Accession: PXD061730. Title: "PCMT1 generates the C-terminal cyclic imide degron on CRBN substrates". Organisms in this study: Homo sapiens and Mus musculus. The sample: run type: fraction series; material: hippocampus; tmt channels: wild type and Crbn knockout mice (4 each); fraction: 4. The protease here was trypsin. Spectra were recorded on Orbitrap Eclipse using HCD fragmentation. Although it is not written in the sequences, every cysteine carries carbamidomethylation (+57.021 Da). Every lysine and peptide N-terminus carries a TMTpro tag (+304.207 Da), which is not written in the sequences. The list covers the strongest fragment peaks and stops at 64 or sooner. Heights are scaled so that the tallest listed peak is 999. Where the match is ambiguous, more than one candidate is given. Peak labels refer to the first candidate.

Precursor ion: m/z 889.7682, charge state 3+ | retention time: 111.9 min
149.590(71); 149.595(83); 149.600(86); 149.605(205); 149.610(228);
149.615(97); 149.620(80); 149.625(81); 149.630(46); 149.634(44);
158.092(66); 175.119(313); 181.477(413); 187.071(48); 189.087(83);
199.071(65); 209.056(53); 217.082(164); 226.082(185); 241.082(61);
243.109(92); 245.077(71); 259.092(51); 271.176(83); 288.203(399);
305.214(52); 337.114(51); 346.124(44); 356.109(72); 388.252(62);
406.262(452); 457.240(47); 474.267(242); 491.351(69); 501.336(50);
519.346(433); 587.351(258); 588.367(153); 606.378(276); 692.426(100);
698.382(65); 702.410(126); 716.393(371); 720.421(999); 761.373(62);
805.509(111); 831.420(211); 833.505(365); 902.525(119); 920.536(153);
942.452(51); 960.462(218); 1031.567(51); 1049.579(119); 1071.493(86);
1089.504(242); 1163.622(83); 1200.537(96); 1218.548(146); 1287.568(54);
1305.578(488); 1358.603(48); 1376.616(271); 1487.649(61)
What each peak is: y1+ 175.119, y2+ 288.203, y4+ 474.267, y5+ 587.351, y6+ 716.393, y7+ 831.420, y8+ 960.462, y9+ 1089.504, y10+ 1218.548, y11+ 1305.578, y12+ 1376.616, b1+ 406.262, b2+ 519.346, b3+ 606.378, b4+ 720.421, b5+ 833.505, b6+ 920.536, b7+ 1049.579, b8+ 1163.622, y1-NH3+ 158.092, y2-NH3+ 271.176, y4-NH3+ 457.240, y6-H2O+ 698.382, y8-H2O+ 942.452, y9-H2O+ 1071.493, y10-H2O+ 1200.537, y11-H2O+ 1287.568, y12-H2O+ 1358.603, y13-NH3+ 1487.649, b2-H2O+ 501.336, b3-H2O+ 588.367, b4-H2O+ 702.410, b6-H2O+ 902.525, b7-H2O+ 1031.567, a2+ 491.351, a4+ 692.426, a5+ 805.509, int. GE 187.071, int. SE-CO 189.087, int. SE-H2O 199.071, int. SE 217.082, int. EE-H2O 241.082, int. NQ 243.109, int. ED 245.077, int. EE 259.092, int. SEE 346.124, tag ion 305.214
Best match: TISNLSENQASEEEDELGELR 0.99
Modified residues: only the fixed ones
Elemental formula: C103[13C]7H180N28[15N]2O46
Precursor error: -0.6 ppm
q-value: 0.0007
Protein: Protein phosphatase 1 regulatory subunit 1B (Ppp1r1b, Q60829)
Position in protein: 87-107
Organism: Mus musculus
Cleavage: one end was not made by the enzyme